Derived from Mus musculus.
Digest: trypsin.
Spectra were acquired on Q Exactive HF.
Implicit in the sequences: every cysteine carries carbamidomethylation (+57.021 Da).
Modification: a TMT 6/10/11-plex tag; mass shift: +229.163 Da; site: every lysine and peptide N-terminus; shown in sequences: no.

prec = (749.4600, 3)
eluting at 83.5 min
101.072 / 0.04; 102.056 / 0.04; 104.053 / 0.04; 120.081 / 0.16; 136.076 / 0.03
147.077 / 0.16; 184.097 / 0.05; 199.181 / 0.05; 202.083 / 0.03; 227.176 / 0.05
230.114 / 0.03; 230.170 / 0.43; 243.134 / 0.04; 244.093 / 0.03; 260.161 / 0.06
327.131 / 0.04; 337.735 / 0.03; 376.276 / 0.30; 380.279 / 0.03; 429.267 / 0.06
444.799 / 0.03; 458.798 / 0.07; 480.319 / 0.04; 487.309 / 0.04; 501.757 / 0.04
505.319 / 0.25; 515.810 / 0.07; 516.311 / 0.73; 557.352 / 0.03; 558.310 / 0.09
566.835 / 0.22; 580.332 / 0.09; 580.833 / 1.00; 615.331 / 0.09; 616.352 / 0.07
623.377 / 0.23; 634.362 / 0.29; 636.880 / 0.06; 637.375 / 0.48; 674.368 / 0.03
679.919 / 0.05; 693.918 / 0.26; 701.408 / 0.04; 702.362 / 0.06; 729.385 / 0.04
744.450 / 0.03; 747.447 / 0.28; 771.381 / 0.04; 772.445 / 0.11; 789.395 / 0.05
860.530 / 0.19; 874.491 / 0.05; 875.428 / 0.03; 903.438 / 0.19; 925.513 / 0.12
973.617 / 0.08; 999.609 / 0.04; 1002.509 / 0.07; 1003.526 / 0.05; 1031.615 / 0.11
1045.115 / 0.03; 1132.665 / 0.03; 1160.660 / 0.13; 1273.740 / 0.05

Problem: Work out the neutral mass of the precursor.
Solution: Using (m/z − 1.00728) × 3, the mass is 2245.358 Da.

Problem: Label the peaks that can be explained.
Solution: 102.056 -> imm(E), 199.181 -> internal-IL-CO, 227.176 -> internal-IL, 230.170 -> tag ion, 243.134 -> internal-LE, 337.735 -> b2++, 376.276 -> y1, 458.798 -> b4++, 487.309 -> y6++, 505.319 -> y2, 516.311 -> b5++, 580.833 -> b6++, 616.352 -> y3-H2O, 634.362 -> y3, 637.375 -> b7++, 693.918 -> b8++, 747.447 -> y4, 860.530 -> y5, 973.617 -> y6, 1031.615 -> b5, 1132.665 -> a6, 1160.660 -> b6, 1273.740 -> b7

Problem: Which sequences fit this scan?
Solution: SKLEDEILLLEEK - high

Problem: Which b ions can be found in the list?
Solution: b2, b4, b5, b6, b7 and b8.

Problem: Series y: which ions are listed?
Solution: y1, y2, y3, y4, y5 and y6.